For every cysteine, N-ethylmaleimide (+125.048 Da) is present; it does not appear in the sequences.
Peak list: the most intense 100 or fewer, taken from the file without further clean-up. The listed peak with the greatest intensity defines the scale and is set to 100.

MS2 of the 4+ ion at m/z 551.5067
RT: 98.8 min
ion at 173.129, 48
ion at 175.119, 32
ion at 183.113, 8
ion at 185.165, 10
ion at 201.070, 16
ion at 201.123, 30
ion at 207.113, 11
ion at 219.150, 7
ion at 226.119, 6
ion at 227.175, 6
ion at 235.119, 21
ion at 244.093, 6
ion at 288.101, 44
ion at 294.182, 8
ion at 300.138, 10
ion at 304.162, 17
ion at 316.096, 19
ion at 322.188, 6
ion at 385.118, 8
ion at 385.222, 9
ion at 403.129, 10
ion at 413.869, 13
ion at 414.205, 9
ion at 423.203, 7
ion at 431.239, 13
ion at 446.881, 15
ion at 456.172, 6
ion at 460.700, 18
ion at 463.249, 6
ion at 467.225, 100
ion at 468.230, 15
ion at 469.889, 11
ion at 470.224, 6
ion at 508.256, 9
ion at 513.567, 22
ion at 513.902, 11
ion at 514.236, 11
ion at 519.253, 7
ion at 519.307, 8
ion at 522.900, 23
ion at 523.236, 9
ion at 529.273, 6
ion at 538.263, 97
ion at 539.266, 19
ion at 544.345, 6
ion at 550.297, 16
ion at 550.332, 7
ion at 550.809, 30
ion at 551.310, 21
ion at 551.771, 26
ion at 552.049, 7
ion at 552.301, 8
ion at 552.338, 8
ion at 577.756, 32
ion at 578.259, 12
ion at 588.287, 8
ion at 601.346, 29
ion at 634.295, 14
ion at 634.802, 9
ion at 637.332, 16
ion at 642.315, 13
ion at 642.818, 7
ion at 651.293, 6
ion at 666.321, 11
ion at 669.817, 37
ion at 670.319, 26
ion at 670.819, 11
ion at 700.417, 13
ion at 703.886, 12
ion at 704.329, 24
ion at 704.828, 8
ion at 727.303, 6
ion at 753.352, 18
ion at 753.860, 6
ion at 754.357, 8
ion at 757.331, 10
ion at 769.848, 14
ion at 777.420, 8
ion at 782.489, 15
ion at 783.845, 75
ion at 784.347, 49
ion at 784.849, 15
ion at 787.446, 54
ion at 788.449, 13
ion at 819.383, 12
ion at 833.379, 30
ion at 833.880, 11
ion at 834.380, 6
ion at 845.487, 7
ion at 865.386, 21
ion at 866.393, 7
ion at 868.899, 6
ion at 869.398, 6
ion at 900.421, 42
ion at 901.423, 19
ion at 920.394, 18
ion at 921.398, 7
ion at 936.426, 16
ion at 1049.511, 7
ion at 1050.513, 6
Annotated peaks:
  467.225 y3
  538.263 y4
  783.845 b11^2+
  784.347 b11^2+ M+1
  669.817 b10^2+
  175.119 y1
  577.756 b8^2+
  833.379 b12^2+
  670.319 b10^2+ M+1
  522.900 b11^3+
  235.119 int(PH)
  865.386 y6
  539.266 y4 M+1
  920.394 b6
  460.700 b6^2+
  304.162 y2
  936.426 y7
  637.332 y5
  468.230 y3 M+1
  784.849 b11^2+ M+2
  446.881 b10^3+
  634.295 b9^2+
  642.315 y10^2+
  578.259 b8^2+ M+1
  833.880 b12^2+ M+1
  670.819 b10^2+ M+2
  523.236 b11^3+ M+1
  634.802 b9^2+ M+1
  1049.511 y8
  921.398 b6 M+1
  642.818 y10^2+ M+1
  866.393 y6 M+1
  423.203 b9^3+
  529.273 int(EKRD)
  322.188 int(HLA)
  868.899 b13^2+
  869.398 b13^2+ M+1
  1050.513 y8 M+1
  834.380 b12^2+ M+2
Interpretation: YCEKRDPHLACVAYER, very high
Theoretical neutral mass: 2201.9986 Da | Mass error: -0.4 ppm | Bond coverage: 9 of 15 | Protein match: Clathrin heavy chain (Chc, P29742) | Position in protein: 909-924 | Taxon: Drosophila melanogaster | Neutral mass: 2201.998 Da | Stretches of unproven order: Y1-D6, P7-H8
Likely co-fragmented peptide: TVFSFGSNNK, 2+, precursor 550.77. Ions: b2 201.123, y5 519.253, y6 666.321, y7 753.352, y8 900.421

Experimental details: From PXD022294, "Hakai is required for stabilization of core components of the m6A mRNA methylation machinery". The biological material was derived from Drosophila melanogaster. Recorded for this sample: strain: S2R+; material: cells; genotype: control knockdown (lacZ dsRNA). Protein cleavage by trypsin. Mass spectrometer Q Exactive Plus, fragmentation HCD.